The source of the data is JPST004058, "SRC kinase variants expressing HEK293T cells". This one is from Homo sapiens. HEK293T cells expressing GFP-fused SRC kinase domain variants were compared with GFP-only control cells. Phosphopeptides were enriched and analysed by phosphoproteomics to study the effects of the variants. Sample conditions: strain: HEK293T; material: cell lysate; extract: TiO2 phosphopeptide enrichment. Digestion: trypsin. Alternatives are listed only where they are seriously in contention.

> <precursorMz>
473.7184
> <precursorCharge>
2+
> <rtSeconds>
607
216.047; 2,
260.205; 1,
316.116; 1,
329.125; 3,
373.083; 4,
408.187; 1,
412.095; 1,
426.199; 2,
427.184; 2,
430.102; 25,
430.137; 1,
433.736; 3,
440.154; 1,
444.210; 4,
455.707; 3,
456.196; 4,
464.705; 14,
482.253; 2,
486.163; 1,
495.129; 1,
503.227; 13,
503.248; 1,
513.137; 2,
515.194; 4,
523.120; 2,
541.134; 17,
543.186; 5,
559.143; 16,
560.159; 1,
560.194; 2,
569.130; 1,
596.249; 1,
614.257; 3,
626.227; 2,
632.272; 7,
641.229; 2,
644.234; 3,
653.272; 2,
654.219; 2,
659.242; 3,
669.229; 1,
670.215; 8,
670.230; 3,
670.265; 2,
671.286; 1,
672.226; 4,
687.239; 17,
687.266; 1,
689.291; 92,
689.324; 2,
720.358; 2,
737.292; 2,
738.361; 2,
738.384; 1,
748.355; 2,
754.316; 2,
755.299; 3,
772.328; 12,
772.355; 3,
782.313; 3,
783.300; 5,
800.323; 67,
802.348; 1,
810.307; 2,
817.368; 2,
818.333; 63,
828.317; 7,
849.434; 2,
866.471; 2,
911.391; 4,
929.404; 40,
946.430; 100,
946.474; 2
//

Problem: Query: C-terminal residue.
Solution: K, lysine.

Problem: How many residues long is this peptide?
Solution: Length: 7 residues.

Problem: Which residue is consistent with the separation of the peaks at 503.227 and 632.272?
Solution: The peaks are 129.045 apart, matching glutamate (E) with residue mass 129.043.

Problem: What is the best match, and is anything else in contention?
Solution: KEGEY[Phospho]IK
Confidence: confident, 99%

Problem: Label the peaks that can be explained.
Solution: 316.116 = internal EGE, 373.083 = internal EY[Phospho], 426.199 = b4-H2O, 427.184 = b4-NH3, 430.102 = internal GEY[Phospho], 444.210 = b4, 486.163 = internal EY[Phospho]I, 503.227 = y3, 543.186 = internal GEY[Phospho]I, 559.143 = internal EGEY[Phospho], 614.257 = y4-H2O, 632.272 = y4, 659.242 = a5, 669.229 = b5-H2O, 670.215 = b5-NH3, 671.286 = y5-H2O, 687.239 = b5, 689.291 = y5, 772.328 = a6, 782.313 = b6-H2O, 783.300 = b6-NH3, 800.323 = b6, 818.333 = y6, 946.430 = precursor

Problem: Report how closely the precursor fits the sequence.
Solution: The calculated m/z is 473.7177, so the error is +1.5 ppm.